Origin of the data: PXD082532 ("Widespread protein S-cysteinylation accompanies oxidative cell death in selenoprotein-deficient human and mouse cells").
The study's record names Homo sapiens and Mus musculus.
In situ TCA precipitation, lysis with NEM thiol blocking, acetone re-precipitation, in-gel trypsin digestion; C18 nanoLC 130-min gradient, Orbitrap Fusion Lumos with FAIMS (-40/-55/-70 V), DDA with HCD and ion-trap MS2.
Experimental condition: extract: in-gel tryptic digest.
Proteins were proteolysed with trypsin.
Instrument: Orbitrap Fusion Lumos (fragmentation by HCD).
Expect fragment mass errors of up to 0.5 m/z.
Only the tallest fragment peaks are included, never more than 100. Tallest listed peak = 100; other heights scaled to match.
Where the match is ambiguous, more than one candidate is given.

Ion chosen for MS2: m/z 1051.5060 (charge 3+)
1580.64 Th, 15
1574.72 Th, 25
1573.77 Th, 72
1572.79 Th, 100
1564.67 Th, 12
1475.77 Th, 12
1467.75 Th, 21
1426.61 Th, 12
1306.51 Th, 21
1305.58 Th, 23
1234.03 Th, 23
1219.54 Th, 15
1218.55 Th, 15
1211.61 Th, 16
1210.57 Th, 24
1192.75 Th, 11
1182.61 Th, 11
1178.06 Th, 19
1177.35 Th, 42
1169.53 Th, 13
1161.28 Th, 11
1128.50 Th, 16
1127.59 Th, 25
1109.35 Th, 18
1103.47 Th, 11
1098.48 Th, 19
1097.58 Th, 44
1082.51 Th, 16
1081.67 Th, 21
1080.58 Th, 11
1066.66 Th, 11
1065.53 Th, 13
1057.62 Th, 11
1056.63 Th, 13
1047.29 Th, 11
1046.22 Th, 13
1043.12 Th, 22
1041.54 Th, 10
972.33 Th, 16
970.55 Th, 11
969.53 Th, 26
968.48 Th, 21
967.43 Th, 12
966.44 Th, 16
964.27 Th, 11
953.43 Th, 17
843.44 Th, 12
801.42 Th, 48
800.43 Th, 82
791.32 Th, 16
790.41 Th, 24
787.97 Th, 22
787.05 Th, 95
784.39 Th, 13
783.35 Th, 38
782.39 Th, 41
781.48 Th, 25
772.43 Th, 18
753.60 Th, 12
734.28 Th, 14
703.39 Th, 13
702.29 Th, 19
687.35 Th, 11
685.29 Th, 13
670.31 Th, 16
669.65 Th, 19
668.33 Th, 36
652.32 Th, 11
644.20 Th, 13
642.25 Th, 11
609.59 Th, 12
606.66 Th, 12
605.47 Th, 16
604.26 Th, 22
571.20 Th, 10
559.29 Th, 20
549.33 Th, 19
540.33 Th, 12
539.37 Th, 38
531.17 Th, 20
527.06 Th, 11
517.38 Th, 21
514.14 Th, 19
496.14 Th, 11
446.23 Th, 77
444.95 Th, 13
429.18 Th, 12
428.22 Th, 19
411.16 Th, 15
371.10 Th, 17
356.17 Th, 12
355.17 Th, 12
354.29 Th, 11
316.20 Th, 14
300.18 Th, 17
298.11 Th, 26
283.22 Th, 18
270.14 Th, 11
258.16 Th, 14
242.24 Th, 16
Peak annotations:
ion	m/z
y4	446.23
y5 +A	517.38
y6 +S	604.26
y7 +W	790.41
y8 +Y	953.43
y9 +Q	1081.67
y10 +H	1218.55
y11 +S	1305.58
y13 +GL	1475.77
y14 +P	1572.79
y14^2+	787.05
y15^2+ +L	843.44
y17^2+ +QE	972.33
y21^2+	1177.35
b2 +C[Nethylmaleimide]S	316.20
b4 +EN	559.29
b5 +K	687.35
b6 +L	800.43
b8 +PA	968.48
b9 +E	1097.58
b9^2+	549.33
b10 +L	1210.57
b12 +QE	1467.75
y4-18	428.22
b2-18	298.11
a4	531.17
b5-17 or b11^2+	670.31
b12^2+ or b19^3+	734.28
y7-18 or a6	772.43
b6 13C	801.42
y9 13C	1082.51
b9 13C	1098.48
b10 13C	1211.61
y10 13C	1219.54
y11 13C	1306.51
y14 13C	1573.77
Peptide: C[Nethylmaleimide]SENKLPAELQELPGLSHQYWSAPSDK
Confidence: firm
Modified residues: N-ethylmaleimide on C1
Formula: C139H210N36O46S
Error: +1.3 ppm
Bonds covered: 18 of 26
Neutral mass: 3151.496 Da
Residues whose order the peaks leave open: C1-S2, E3-N4, P7-A8, Q11-E12, G15-L16, P24-K27